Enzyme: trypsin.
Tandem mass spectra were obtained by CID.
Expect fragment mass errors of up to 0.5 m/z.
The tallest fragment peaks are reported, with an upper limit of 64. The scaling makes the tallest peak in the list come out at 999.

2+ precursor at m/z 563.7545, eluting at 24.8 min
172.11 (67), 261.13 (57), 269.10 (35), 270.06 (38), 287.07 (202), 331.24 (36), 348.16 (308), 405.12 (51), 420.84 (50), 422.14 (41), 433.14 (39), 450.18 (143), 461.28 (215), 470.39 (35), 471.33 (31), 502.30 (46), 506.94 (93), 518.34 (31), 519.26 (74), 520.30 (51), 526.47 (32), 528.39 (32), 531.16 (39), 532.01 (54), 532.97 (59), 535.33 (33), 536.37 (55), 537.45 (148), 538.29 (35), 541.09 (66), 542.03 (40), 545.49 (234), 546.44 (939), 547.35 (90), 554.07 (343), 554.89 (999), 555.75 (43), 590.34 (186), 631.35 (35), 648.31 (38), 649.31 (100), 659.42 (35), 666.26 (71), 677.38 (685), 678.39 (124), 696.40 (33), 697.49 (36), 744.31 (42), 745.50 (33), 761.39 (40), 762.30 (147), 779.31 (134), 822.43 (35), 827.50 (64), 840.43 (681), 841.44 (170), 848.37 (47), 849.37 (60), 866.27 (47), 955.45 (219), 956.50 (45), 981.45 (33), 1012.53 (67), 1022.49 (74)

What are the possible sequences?
NGDYSELSNK
Match probability: 0.99

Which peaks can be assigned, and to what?
554.89 (precursor-H2O 2+), 677.38 (y6), 840.43 (y7), 348.16 (y3), 955.45 (y8), 461.28 (y4), 287.07 (b3), 590.34 (y5), 841.44 (y7 13C), 762.30 (b7-NH3), 450.18 (b4), 779.31 (b7), 678.39 (y6 13C), 649.31 (b6-NH3), 506.94 (y9 2+), 519.26 (b5-H2O), 666.26 (b6), 172.11 (b2), 1012.53 (y9), 849.37 (b8-NH3), 261.13 (y2), 420.84 (y7 2+), 848.37 (b8-H2O), 956.50 (y8 13C), 422.14 (a4), 761.39 (b7-H2O), 433.14 (b4-NH3), 648.31 (b6-H2O), 270.06 (b3-NH3), 331.24 (y3-NH3), 659.42 (y6-H2O), 269.10 (b3-H2O), 822.43 (y7-H2O)